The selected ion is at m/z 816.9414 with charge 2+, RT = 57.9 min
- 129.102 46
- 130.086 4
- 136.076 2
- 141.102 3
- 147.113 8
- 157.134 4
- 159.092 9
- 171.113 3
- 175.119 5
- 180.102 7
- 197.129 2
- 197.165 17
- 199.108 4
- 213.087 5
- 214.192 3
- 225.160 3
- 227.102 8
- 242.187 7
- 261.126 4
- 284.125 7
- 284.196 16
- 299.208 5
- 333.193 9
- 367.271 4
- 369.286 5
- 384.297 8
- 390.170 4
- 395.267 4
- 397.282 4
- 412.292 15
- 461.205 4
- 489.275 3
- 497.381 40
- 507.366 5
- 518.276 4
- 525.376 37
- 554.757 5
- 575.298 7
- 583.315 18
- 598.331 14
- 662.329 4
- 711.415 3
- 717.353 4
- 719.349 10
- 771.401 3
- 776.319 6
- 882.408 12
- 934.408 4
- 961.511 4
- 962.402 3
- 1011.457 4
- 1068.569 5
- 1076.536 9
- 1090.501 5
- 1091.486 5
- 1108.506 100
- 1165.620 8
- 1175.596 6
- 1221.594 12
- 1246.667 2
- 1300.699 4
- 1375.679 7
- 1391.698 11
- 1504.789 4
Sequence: KLGLIPEYGSGGQWK
How sure: very strong
Molecular formula: C76H117N19O21
Intensity explained: 72%
Cleavages seen: 13 of 14
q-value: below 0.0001
Neutral mass: 1631.868 Da
Order not fixed by the main ion series: G12-Q13
Matched peaks:
- 129.102 46 (y1-H2O)
- 130.086 4 (y1-NH3)
- 136.076 2 (immonium Y)
- 141.102 3 (?)
- 147.113 8 (y1)
- 157.134 4 (?)
- 159.092 9 (immonium W)
- 171.113 3 (LG internal)
- 175.119 5 (?)
- 180.102 7 (?)
- 197.129 2 (?)
- 197.165 17 (?)
- 199.108 4 (PE-CO internal)
- 213.087 5 (?)
- 214.192 3 (a2)
- 225.160 3 (b2-NH3)
- 227.102 8 (PE internal)
- 242.187 7 (b2)
- 261.126 4 (?)
- 284.125 7 (?)
- 284.196 16 (LGL internal)
- 299.208 5 (b3)
- 333.193 9 (y2)
- 367.271 4 (?)
- 369.286 5 (?)
- 384.297 8 (a4)
- 390.170 4 (?)
- 395.267 4 (b4-NH3)
- 397.282 4 (LGLI internal)
- 412.292 15 (b4)
- 461.205 4 (?)
- 489.275 3 (?)
- 497.381 40 (a5)
- 507.366 5 (b5-H2O)
- 518.276 4 (y4)
- 525.376 37 (b5)
- 554.757 5 (y10^2+)
- 575.298 7 (y5)
- 583.315 18 (?)
- 598.331 14 (?)
- 662.329 4 (y6)
- 711.415 3 (?)
- 717.353 4 (?)
- 719.349 10 (y7)
- 771.401 3 (?)
- 776.319 6 (?)
- 882.408 12 (y8)
- 934.408 4 (?)
- 961.511 4 (?)
- 962.402 3 (?)
- 1011.457 4 (y9)
- 1068.569 5 (?)
- 1076.536 9 (?)
- 1090.501 5 (y10-H2O)
- 1091.486 5 (y10-NH3)
- 1108.506 100 (y10)
- 1165.620 8 (?)
- 1175.596 6 (?)
- 1221.594 12 (y11)
- 1246.667 2 (?)
- 1300.699 4 (b13)
- 1375.679 7 (?)
- 1391.698 11 (y13)
- 1504.789 4 (y14)

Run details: Source species: Myxococcus xanthus DK 1622. The sample: strain: DK1622 derivative. Protein cleavage by trypsin. Instrument: Q Exactive.